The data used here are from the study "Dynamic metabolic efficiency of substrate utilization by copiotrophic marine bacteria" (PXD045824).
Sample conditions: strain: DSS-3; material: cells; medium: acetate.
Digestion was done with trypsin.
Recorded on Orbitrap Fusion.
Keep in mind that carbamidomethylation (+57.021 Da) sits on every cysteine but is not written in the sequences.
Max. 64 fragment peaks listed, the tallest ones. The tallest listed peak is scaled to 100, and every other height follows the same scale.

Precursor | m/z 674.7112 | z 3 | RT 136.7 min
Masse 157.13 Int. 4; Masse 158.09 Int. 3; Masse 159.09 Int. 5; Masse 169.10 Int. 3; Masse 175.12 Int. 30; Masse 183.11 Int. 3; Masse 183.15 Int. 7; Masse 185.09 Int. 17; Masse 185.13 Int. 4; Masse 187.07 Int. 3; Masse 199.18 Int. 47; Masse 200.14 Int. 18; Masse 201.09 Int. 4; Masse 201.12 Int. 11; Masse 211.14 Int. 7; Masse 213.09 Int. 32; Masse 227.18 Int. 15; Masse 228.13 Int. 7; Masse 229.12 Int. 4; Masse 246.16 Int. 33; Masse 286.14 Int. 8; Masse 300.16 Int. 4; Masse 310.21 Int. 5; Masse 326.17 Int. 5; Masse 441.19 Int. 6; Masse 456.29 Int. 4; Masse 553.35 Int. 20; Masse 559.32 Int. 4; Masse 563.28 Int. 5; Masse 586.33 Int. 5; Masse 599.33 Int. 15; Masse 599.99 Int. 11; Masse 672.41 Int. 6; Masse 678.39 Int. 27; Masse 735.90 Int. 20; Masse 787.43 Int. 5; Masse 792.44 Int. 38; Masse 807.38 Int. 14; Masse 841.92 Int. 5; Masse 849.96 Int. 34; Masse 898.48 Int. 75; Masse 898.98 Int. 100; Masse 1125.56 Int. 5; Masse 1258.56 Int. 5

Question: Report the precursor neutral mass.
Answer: It comes to 2021.112 Da, via (m/z − 1.00728) × 3.

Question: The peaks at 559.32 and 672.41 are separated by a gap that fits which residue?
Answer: Delta = 113.09; match: leucine or isoleucine (L/I) (residue mass 113.08).

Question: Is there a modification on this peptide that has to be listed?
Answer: No modification to report.

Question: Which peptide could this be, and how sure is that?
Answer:
* LLPDLDALLRDDLLAEAR 99%

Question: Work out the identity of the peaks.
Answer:
157.13 int. AL-CO
158.09 y1-NH3
175.12 y1
183.15 int. LP-CO
185.09 int. PD-CO
185.13 int. AL
187.07 int. DA
199.18 a2
201.09 int. AE
201.12 int. DL-CO
211.14 int. LP
213.09 int. PD
227.18 b2
229.12 int. DL
246.16 y2
300.16 int. LDA
326.17 int. LPD
441.19 int. PDLD
559.32 y5
586.33 y10++
599.33 y16+++
672.41 y6
678.39 y12++
735.90 y13++
787.43 y7
792.44 y14++
849.96 y15++
898.48 y16++
898.98 y16++ 13C